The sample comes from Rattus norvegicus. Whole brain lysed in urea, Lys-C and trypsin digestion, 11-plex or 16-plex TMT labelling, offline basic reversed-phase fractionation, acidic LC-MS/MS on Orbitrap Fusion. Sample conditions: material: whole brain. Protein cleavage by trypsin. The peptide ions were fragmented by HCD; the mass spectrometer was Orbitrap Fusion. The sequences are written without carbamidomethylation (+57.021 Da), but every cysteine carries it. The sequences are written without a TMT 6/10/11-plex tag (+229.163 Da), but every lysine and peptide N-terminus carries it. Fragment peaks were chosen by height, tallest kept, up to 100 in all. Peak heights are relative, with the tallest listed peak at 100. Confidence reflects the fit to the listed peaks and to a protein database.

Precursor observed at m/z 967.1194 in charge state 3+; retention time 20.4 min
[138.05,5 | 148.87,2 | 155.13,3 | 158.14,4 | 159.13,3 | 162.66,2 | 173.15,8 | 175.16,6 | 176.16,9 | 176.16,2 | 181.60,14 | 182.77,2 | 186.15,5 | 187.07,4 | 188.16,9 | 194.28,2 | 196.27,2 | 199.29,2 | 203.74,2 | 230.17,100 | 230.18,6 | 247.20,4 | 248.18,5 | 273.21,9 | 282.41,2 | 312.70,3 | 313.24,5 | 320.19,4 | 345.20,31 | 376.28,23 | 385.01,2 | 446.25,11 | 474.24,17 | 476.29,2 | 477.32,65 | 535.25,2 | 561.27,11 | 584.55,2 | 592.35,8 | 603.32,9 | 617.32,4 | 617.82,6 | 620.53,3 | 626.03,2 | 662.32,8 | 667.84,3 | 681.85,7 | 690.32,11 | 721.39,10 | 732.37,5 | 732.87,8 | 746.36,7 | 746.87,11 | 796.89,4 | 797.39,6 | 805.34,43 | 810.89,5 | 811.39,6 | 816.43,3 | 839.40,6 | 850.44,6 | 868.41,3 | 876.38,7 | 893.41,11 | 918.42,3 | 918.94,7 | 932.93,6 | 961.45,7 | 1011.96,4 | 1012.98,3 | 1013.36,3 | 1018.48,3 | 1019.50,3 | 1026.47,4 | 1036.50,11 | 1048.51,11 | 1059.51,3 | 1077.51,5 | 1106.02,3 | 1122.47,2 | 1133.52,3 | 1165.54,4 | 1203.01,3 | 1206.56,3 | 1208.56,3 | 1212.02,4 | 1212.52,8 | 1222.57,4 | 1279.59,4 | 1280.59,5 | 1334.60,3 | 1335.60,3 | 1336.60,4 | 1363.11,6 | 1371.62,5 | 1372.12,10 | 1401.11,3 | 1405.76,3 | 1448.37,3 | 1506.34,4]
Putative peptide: DESEDAKEEEGGEGEEEDTK - almost certain, 99%
Mods: only the fixed ones | Chemical formula: C109[13C]12H190N25[15N]3O53 | Mass error: +0.6 ppm | From protein: Neurofilament light polypeptide (Nefl, P19527) | Location: 501-520 | Taxon: Rattus norvegicus
Labelled peaks: y1 (376.28), y2 (477.32), y3 (592.35), y4 (721.39), y5 (850.44), y7 (1036.50), y8 (1165.54), y9 (1222.57), y10 (1279.59), b1 (345.20), b2 (474.24), b3 (561.27), b4 (690.32), b5 (805.34), b6 (876.38), b7²⁺ (617.32), b8²⁺ (681.85), b9²⁺ (746.36), b10²⁺ (810.89), b11²⁺ (839.40), b18²⁺ (1212.02), y7-H2O (1018.48), b18-H2O²⁺ (1203.01), a2 (446.25), a4 (662.32), precursor-NH3³⁺ (961.45), internal-DA (187.07), whole tag (230.17), b7²⁺ iso1 (617.82), b9²⁺ iso1 (746.87), b10²⁺ iso1 (811.39), b18²⁺ iso1 (1212.52), y10 iso1 (1280.59)